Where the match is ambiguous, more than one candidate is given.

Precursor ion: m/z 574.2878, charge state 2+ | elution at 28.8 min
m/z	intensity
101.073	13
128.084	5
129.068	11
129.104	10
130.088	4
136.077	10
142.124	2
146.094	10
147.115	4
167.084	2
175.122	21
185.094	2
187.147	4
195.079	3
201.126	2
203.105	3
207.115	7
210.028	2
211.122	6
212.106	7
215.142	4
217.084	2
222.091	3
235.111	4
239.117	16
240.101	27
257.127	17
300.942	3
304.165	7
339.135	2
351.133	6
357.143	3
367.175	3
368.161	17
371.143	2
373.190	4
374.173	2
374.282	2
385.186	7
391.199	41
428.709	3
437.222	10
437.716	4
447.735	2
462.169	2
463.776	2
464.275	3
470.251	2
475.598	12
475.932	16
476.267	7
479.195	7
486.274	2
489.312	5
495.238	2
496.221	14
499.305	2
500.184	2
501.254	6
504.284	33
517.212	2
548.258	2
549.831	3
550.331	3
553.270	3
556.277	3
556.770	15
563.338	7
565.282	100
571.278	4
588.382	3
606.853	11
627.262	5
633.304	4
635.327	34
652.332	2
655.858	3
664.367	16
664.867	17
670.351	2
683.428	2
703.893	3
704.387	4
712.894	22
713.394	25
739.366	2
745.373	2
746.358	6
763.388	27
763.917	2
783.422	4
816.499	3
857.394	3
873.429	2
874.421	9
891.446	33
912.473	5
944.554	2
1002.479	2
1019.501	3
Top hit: QQQQMLSER - high
Residues the ladder does not order: none
Ion assignments:
* 565.28 = p-H2O++
* 391.20 = y3
* 635.33 = y5
* 891.45 = y7
* 504.28 = y4
* 763.39 = y6
* 240.10 = b2-NH3
* 175.12 = y1
* 368.16 = b3-NH3
* 257.13 = b2
* 239.12 = b2-H2O
* 496.22 = b4-NH3
* 101.07 = a1
* 437.22 = y7-H2O++
* 874.42 = y7-NH3
* 385.19 = b3
* 304.17 = y2
* 746.36 = y6-NH3
* 501.25 = y8-H2O++
* 627.26 = b5-NH3
* 373.19 = y3-H2O
* 437.72 = y7-NH3++
* 367.18 = b3-H2O
* 1019.50 = y8
* 873.43 = y7-H2O
* 374.17 = y3-NH3
* 201.13 = int(LS)
* 495.24 = b4-H2O
* 1002.48 = y8-NH3
* 486.27 = y4-H2O
* 739.37 = b6-H2O
* 745.37 = y6-H2O
* 217.08 = int(SE)

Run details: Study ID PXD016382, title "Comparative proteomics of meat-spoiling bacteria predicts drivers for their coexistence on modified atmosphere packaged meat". Conditions of this sample: material: bacterial cells; medium: meat simulation medium; time: exponential growth phase. Protease: trypsin. Acquisition: HCD on Q Exactive HF-X.